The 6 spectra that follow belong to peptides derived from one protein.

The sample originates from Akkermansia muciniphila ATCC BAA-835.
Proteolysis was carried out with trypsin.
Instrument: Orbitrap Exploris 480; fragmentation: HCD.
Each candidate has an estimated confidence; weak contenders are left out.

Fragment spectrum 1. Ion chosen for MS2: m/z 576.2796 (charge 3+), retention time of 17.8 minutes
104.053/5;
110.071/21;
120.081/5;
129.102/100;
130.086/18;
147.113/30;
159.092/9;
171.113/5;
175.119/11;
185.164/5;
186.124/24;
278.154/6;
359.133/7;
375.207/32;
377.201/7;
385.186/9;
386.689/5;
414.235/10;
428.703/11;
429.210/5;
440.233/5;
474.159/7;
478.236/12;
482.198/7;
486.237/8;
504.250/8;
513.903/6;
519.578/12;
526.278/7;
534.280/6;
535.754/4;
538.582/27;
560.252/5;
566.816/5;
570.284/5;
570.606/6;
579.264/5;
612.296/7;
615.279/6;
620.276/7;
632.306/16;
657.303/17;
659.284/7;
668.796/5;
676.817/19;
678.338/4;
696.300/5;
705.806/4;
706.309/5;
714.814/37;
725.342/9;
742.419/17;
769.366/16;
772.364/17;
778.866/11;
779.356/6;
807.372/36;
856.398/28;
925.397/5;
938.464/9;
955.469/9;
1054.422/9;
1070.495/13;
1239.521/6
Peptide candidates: {"LGKDGWDVSHQEPMK": "99%"}
Assigned peaks:
104.053/5 <Imm-M>;
110.071/21 <Imm-H>;
120.081/5 <n/a>;
129.102/100 <y1-H2O>;
130.086/18 <y1-NH3>;
147.113/30 <y1>;
159.092/9 <Imm-W>;
171.113/5 <b2>;
175.119/11 <n/a>;
185.164/5 <n/a>;
186.124/24 <internal GK>;
278.154/6 <y2>;
359.133/7 <internal DGW>;
375.207/32 <y3>;
377.201/7 <n/a>;
385.186/9 <y6^2>;
386.689/5 <b7^2>;
414.235/10 <b4>;
428.703/11 <y7^2>;
429.210/5 <n/a>;
440.233/5 <n/a>;
474.159/7 <internal DGWD>;
478.236/12 <y8^2>;
482.198/7 <internal SHQE>;
486.237/8 <y4-H2O>;
504.250/8 <y4>;
513.903/6 <n/a>;
519.578/12 <y13^3>;
526.278/7 <n/a>;
534.280/6 <n/a>;
535.754/4 <y9^2>;
538.582/27 <y14^3>;
560.252/5 <n/a>;
566.816/5 <n/a>;
570.284/5 <n/a>;
570.606/6 <prec-NH3^3>;
579.264/5 <n/a>;
612.296/7 <b11^2>;
615.279/6 <y5-NH3>;
620.276/7 <y10-NH3^2>;
632.306/16 <y5>;
657.303/17 <y11^2>;
659.284/7 <n/a>;
668.796/5 <n/a>;
676.817/19 <b12^2>;
678.338/4 <n/a>;
696.300/5 <n/a>;
705.806/4 <y12-H2O^2>;
706.309/5 <y12-NH3^2>;
714.814/37 <y12^2>;
725.342/9 <b13^2>;
742.419/17 <n/a>;
769.366/16 <y6>;
772.364/17 <b7>;
778.866/11 <y13^2>;
779.356/6 <n/a>;
807.372/36 <y14^2>;
856.398/28 <y7>;
925.397/5 <n/a>;
938.464/9 <n/a>;
955.469/9 <y8>;
1054.422/9 <n/a>;
1070.495/13 <y9>;
1239.521/6 <n/a>

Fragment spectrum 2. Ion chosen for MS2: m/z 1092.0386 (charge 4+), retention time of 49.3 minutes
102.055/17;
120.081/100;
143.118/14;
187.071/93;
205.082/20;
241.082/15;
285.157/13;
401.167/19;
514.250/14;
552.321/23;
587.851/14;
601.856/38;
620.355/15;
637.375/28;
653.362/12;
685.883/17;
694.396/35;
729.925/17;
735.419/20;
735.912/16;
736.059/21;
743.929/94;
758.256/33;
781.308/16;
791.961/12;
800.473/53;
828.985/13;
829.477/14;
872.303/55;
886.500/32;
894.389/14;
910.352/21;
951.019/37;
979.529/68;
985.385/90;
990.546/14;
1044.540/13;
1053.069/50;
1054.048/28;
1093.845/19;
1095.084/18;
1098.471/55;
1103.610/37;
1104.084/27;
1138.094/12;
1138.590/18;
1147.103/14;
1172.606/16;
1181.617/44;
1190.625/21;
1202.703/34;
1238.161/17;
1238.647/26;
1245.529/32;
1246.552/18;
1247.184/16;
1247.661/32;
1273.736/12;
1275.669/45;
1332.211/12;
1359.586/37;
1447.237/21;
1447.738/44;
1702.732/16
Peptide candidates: {"ILQHQKNQLVANVLGDEGFTSSLGIDDLNFILNHGDDEEG": "99%"}
Assigned peaks:
102.055/17 <Imm-E>;
120.081/100 <Imm-F>;
143.118/14 <n/a>;
187.071/93 <y2-H2O>;
205.082/20 <y2>;
241.082/15 <n/a>;
285.157/13 <internal VAN>;
401.167/19 <internal GIDD>;
514.250/14 <n/a>;
552.321/23 <b9^2>;
587.851/14 <n/a>;
601.856/38 <b10^2>;
620.355/15 <b5>;
637.375/28 <b11^2>;
653.362/12 <b18^3>;
685.883/17 <b12-NH3^2>;
694.396/35 <b12^2>;
729.925/17 <n/a>;
735.419/20 <b13-NH3^2>;
735.912/16 <n/a>;
736.059/21 <b20^3>;
743.929/94 <b13^2>;
758.256/33 <y7>;
781.308/16 <n/a>;
791.961/12 <b14-NH3^2>;
800.473/53 <b14^2>;
828.985/13 <b15^2>;
829.477/14 <n/a>;
872.303/55 <y8>;
886.500/32 <b16^2>;
894.389/14 <n/a>;
910.352/21 <n/a>;
951.019/37 <b17^2>;
979.529/68 <b18^2>;
985.385/90 <y9>;
990.546/14 <b8>;
1044.540/13 <b19-NH3^2>;
1053.069/50 <b19^2>;
1054.048/28 <n/a>;
1093.845/19 <n/a>;
1095.084/18 <b20-NH3^2>;
1098.471/55 <y10>;
1103.610/37 <n/a>;
1104.084/27 <n/a>;
1138.094/12 <b21-H2O^2>;
1138.590/18 <b21-NH3^2>;
1147.103/14 <b21^2>;
1172.606/16 <n/a>;
1181.617/44 <b22-H2O^2>;
1190.625/21 <b22^2>;
1202.703/34 <b10>;
1238.161/17 <b23-H2O^2>;
1238.647/26 <b23-NH3^2>;
1245.529/32 <y11>;
1246.552/18 <n/a>;
1247.184/16 <n/a>;
1247.661/32 <n/a>;
1273.736/12 <b11>;
1275.669/45 <b24^2>;
1332.211/12 <b25^2>;
1359.586/37 <y12>;
1447.237/21 <b27^2>;
1447.738/44 <b27^2+i>;
1702.732/16 <y15>

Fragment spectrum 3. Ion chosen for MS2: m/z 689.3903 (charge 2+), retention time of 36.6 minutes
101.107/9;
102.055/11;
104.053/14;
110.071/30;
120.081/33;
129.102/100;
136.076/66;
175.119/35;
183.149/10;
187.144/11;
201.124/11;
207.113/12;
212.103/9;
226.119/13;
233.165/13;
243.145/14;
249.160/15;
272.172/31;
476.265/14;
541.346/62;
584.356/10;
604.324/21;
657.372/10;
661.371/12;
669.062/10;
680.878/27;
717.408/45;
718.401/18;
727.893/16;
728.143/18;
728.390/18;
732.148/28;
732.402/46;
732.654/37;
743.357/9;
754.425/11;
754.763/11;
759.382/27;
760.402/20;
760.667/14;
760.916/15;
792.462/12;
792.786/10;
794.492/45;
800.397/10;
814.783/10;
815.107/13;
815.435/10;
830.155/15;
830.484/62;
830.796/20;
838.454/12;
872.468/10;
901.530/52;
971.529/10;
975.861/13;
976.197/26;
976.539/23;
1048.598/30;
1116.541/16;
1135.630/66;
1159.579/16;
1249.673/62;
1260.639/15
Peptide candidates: {"KNSFAILQGLMR": "99%"}
Assigned peaks:
101.107/9 <a1>;
102.055/11 <n/a>;
104.053/14 <Imm-M>;
110.071/30 <n/a>;
120.081/33 <Imm-F>;
129.102/100 <n/a>;
136.076/66 <n/a>;
175.119/35 <y1>;
183.149/10 <n/a>;
187.144/11 <n/a>;
201.124/11 <n/a>;
207.113/12 <n/a>;
212.103/9 <n/a>;
226.119/13 <b2-NH3>;
233.165/13 <n/a>;
243.145/14 <b2>;
249.160/15 <n/a>;
272.172/31 <n/a>;
476.265/14 <y4>;
541.346/62 <n/a>;
584.356/10 <n/a>;
604.324/21 <y5>;
657.372/10 <n/a>;
661.371/12 <b6>;
669.062/10 <n/a>;
680.878/27 <prec-NH3^2>;
717.408/45 <y6>;
718.401/18 <n/a>;
727.893/16 <n/a>;
728.143/18 <n/a>;
728.390/18 <n/a>;
732.148/28 <n/a>;
732.402/46 <n/a>;
732.654/37 <n/a>;
743.357/9 <n/a>;
754.425/11 <n/a>;
754.763/11 <n/a>;
759.382/27 <n/a>;
760.402/20 <n/a>;
760.667/14 <n/a>;
760.916/15 <n/a>;
792.462/12 <n/a>;
792.786/10 <n/a>;
794.492/45 <n/a>;
800.397/10 <n/a>;
814.783/10 <n/a>;
815.107/13 <n/a>;
815.435/10 <n/a>;
830.155/15 <n/a>;
830.484/62 <y7>;
830.796/20 <n/a>;
838.454/12 <n/a>;
872.468/10 <n/a>;
901.530/52 <y8>;
971.529/10 <n/a>;
975.861/13 <n/a>;
976.197/26 <n/a>;
976.539/23 <n/a>;
1048.598/30 <y9>;
1116.541/16 <n/a>;
1135.630/66 <y10>;
1159.579/16 <n/a>;
1249.673/62 <y11>;
1260.639/15 <n/a>

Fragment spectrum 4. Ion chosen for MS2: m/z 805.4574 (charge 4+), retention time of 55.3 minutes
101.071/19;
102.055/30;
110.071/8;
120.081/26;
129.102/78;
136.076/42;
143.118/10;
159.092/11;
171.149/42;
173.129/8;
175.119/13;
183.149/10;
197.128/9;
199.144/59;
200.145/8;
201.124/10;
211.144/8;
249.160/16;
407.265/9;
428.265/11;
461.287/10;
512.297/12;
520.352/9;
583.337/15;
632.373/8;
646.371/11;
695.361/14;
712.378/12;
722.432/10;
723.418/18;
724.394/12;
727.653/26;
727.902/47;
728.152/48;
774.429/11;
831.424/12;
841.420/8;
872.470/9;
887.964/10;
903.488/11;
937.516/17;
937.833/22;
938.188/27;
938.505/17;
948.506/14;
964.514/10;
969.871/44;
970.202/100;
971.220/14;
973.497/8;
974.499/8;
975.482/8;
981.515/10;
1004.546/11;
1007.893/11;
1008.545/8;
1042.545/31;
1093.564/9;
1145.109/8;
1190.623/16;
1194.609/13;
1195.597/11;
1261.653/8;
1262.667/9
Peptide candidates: {"VVIPPVLIVCPKSVLDVWAGETEKFAPGVR": "99%"}
Assigned peaks:
101.071/19 <n/a>;
102.055/30 <Imm-E>;
110.071/8 <n/a>;
120.081/26 <Imm-F>;
129.102/78 <n/a>;
136.076/42 <n/a>;
143.118/10 <n/a>;
159.092/11 <Imm-W>;
171.149/42 <a2>;
173.129/8 <n/a>;
175.119/13 <y1>;
183.149/10 <n/a>;
197.128/9 <n/a>;
199.144/59 <b2>;
200.145/8 <n/a>;
201.124/10 <n/a>;
211.144/8 <n/a>;
249.160/16 <n/a>;
407.265/9 <internal VIPP>;
428.265/11 <y4>;
461.287/10 <n/a>;
512.297/12 <n/a>;
520.352/9 <internal PPVLI>;
583.337/15 <n/a>;
632.373/8 <n/a>;
646.371/11 <y6>;
695.361/14 <n/a>;
712.378/12 <n/a>;
722.432/10 <n/a>;
723.418/18 <n/a>;
724.394/12 <n/a>;
727.653/26 <y27^4>;
727.902/47 <y27^4+i>;
728.152/48 <y27^4+2i>;
774.429/11 <n/a>;
831.424/12 <y15^2>;
841.420/8 <n/a>;
872.470/9 <n/a>;
887.964/10 <y16^2>;
903.488/11 <y8>;
937.516/17 <y26^3>;
937.833/22 <n/a>;
938.188/27 <n/a>;
938.505/17 <n/a>;
948.506/14 <n/a>;
964.514/10 <n/a>;
969.871/44 <y27^3>;
970.202/100 <y27^3+i>;
971.220/14 <n/a>;
973.497/8 <n/a>;
974.499/8 <n/a>;
975.482/8 <n/a>;
981.515/10 <n/a>;
1004.546/11 <y9>;
1007.893/11 <n/a>;
1008.545/8 <n/a>;
1042.545/31 <n/a>;
1093.564/9 <y20^2>;
1145.109/8 <y21^2>;
1190.623/16 <y11>;
1194.609/13 <y22^2>;
1195.597/11 <n/a>;
1261.653/8 <y12>;
1262.667/9 <y12+i>

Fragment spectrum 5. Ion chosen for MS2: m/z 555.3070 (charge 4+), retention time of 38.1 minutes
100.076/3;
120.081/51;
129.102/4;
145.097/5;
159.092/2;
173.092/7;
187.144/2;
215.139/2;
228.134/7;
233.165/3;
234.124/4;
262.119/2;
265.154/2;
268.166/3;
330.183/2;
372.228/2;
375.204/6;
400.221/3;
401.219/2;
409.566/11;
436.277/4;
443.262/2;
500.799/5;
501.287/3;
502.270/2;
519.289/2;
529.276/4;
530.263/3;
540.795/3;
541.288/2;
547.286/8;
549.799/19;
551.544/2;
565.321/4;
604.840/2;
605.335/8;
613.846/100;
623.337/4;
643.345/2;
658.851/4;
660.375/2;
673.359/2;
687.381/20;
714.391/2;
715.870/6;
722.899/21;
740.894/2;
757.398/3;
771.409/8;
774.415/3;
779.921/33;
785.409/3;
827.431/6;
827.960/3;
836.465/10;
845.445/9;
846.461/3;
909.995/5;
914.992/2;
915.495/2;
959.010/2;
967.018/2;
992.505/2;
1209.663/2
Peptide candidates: {"ATLNFLNAFPEEIRLRGEK": "99%"}
Assigned peaks:
100.076/3 <n/a>;
120.081/51 <Imm-F>;
129.102/4 <y1-H2O>;
145.097/5 <a2>;
159.092/2 <n/a>;
173.092/7 <b2>;
187.144/2 <internal TL-CO>;
215.139/2 <internal TL>;
228.134/7 <internal LN>;
233.165/3 <n/a>;
234.124/4 <internal NF-CO>;
262.119/2 <internal NF>;
265.154/2 <n/a>;
268.166/3 <b3-H2O>;
330.183/2 <n/a>;
372.228/2 <n/a>;
375.204/6 <internal LNF>;
400.221/3 <b4>;
401.219/2 <n/a>;
409.566/11 <y10^3>;
436.277/4 <y7^2>;
443.262/2 <n/a>;
500.799/5 <y8^2>;
501.287/3 <n/a>;
502.270/2 <n/a>;
519.289/2 <a5>;
529.276/4 <b5-H2O>;
530.263/3 <b5-NH3>;
540.795/3 <n/a>;
541.288/2 <n/a>;
547.286/8 <b5>;
549.799/19 <n/a>;
551.544/2 <n/a>;
565.321/4 <y9^2>;
604.840/2 <y10-H2O^2>;
605.335/8 <y10-NH3^2>;
613.846/100 <y10^2>;
623.337/4 <n/a>;
643.345/2 <b6-NH3>;
658.851/4 <n/a>;
660.375/2 <b6>;
673.359/2 <n/a>;
687.381/20 <y11^2>;
714.391/2 <y12-NH3^2>;
715.870/6 <n/a>;
722.899/21 <y12^2>;
740.894/2 <n/a>;
757.398/3 <n/a>;
771.409/8 <y13-NH3^2>;
774.415/3 <b7>;
779.921/33 <y13^2>;
785.409/3 <n/a>;
827.431/6 <n/a>;
827.960/3 <n/a>;
836.465/10 <y14^2>;
845.445/9 <b8>;
846.461/3 <n/a>;
909.995/5 <y15^2>;
914.992/2 <n/a>;
915.495/2 <n/a>;
959.010/2 <n/a>;
967.018/2 <y16^2>;
992.505/2 <n/a>;
1209.663/2 <y10-NH3>

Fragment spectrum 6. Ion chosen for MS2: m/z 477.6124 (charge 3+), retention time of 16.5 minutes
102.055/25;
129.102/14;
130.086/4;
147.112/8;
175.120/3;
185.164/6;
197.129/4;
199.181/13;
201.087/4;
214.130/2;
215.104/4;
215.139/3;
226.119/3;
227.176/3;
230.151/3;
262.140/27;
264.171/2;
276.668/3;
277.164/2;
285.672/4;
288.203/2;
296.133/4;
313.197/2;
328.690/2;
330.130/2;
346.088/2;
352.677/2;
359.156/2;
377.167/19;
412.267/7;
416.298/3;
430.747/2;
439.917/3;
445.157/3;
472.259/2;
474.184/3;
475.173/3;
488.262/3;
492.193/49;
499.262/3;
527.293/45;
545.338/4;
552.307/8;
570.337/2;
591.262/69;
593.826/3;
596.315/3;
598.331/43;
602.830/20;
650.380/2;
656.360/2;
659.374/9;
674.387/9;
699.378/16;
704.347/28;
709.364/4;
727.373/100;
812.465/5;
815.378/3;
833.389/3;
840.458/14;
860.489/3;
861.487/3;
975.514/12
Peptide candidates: {"LLTKDSVEEKIR": "99%"}
Assigned peaks:
102.055/25 <Imm-E>;
129.102/14 <n/a>;
130.086/4 <n/a>;
147.112/8 <n/a>;
175.120/3 <y1>;
185.164/6 <n/a>;
197.129/4 <n/a>;
199.181/13 <a2>;
201.087/4 <n/a>;
214.130/2 <n/a>;
215.104/4 <n/a>;
215.139/3 <n/a>;
226.119/3 <n/a>;
227.176/3 <b2>;
230.151/3 <n/a>;
262.140/27 <n/a>;
264.171/2 <y4-H2O^2>;
276.668/3 <n/a>;
277.164/2 <n/a>;
285.672/4 <n/a>;
288.203/2 <y2>;
296.133/4 <n/a>;
313.197/2 <n/a>;
328.690/2 <y5-H2O^2>;
330.130/2 <n/a>;
346.088/2 <n/a>;
352.677/2 <n/a>;
359.156/2 <n/a>;
377.167/19 <n/a>;
412.267/7 <n/a>;
416.298/3 <y3>;
430.747/2 <y7^2>;
439.917/3 <y11^3>;
445.157/3 <n/a>;
472.259/2 <n/a>;
474.184/3 <n/a>;
475.173/3 <n/a>;
488.262/3 <y8^2>;
492.193/49 <n/a>;
499.262/3 <b9-H2O^2>;
527.293/45 <n/a>;
545.338/4 <y4>;
552.307/8 <y9^2>;
570.337/2 <n/a>;
591.262/69 <n/a>;
593.826/3 <y10-H2O^2>;
596.315/3 <n/a>;
598.331/43 <n/a>;
602.830/20 <y10^2>;
650.380/2 <n/a>;
656.360/2 <n/a>;
659.374/9 <y11^2>;
674.387/9 <y5>;
699.378/16 <n/a>;
704.347/28 <n/a>;
709.364/4 <n/a>;
727.373/100 <n/a>;
812.465/5 <n/a>;
815.378/3 <n/a>;
833.389/3 <n/a>;
840.458/14 <n/a>;
860.489/3 <y7>;
861.487/3 <y7+i>;
975.514/12 <y8>
Likely also present: GRVVDAEIVDDDK, 3+, precursor 477.58. Ions: y1 at 147.112, b2 at 214.130, y2 at 262.140, b3 at 313.197, y3 at 377.167, b4 at 412.267, y4 at 492.193, b5 at 527.293, y5 at 591.262, b6 at 598.331, y6 at 704.347, b7 at 727.373, y7 at 833.389, b8 at 840.458

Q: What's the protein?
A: Non-specific serine/threonine protein kinase (Amuc_1769, B2UMN1).

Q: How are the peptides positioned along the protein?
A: ATLNFLNAFPEEIRLRGEK (10-28), LGKDGWDVSHQEPMK (485-499), VVIPPVLIVCPKSVLDVWAGETEKFAPGVR (756-785), KNSFAILQGLMR (967-978), LLTKDSVEEKIR (1120-1131), ILQHQKNQLVANVLGDEGFTSSLGIDDLNFILNHGDDEEG (1132-1171).

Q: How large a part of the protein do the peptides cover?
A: They cover 11% of the protein, 128 of its 1171 residues.